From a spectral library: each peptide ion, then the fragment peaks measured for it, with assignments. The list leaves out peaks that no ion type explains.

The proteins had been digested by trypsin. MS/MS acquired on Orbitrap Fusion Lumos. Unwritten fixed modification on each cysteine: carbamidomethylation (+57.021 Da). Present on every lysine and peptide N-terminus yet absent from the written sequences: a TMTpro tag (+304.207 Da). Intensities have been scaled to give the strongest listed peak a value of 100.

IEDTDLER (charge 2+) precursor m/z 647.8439
175.119	55	y1+
243.134	4	int LE
287.134	11	y2-NH3+
304.161	5	y2+
305.214	12	tag ion
390.302	12	a1+
400.218	8	y3-NH3+
417.245	100	y3+
418.298	22	b1+
461.149	4	int EDTD
532.270	6	y4+
547.341	8	b2+
633.320	79	y5+
662.368	24	b3+
748.346	20	y6+
877.385	11	y7+
878.442	69	b5+
991.527	12	b6+
Reliability: 0.99